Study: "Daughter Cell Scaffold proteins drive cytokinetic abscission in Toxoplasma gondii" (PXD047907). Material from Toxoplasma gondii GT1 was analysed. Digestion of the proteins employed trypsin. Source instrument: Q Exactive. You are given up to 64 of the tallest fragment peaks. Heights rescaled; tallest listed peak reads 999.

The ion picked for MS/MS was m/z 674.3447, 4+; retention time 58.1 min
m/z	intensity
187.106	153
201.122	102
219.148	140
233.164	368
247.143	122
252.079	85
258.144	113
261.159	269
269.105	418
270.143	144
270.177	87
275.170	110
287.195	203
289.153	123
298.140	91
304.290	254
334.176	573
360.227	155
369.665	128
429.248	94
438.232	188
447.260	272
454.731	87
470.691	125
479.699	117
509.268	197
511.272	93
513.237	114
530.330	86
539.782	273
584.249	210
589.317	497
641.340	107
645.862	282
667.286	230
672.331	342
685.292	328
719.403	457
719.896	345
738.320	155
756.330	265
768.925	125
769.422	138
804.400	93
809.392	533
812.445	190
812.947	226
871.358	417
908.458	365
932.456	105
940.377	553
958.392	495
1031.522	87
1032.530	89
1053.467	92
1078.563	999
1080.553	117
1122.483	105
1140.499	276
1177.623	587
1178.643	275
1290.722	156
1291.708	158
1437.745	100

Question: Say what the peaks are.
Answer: 187.11 (int. SV), 201.12 (int. SL), 219.15 (int. VF-CO), 233.16 (int. FL-CO), 247.14 (int. VF), 258.14 (y2-NH3+), 261.16 (int. FL), 269.11 (b2+), 270.18 (int. LVG), 275.17 (y2+), 334.18 (int. SVF), 360.23 (int. VFL), 369.67 (b7-H2O++), 438.23 (y3+), 447.26 (int. LSVF), 454.73 (y7++), 470.69 (b9-H2O++), 479.70 (b9++), 509.27 (y4+), 511.27 (y8++), 539.78 (y9++), 584.25 (b5+), 589.32 (y10++), 645.86 (y11++), 667.29 (b6-H2O+), 672.33 (y5+), 685.29 (b6+), 719.40 (y12++), 738.32 (b7-H2O+), 756.33 (b7+), 768.93 (y13++), 769.42 (y13++ isotope), 809.39 (y6+), 812.45 (y14++), 812.95 (y14++ isotope), 871.36 (b8+), 908.46 (y7+), 940.38 (b9-H2O+), 958.39 (b9+), 1053.47 (b10-H2O+), 1078.56 (y9+), 1140.50 (b11-H2O+), 1177.62 (y10+), 1290.72 (y11+)

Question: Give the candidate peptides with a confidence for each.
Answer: MHSLDTADSLSVFLVGLVHYAYQK - 99%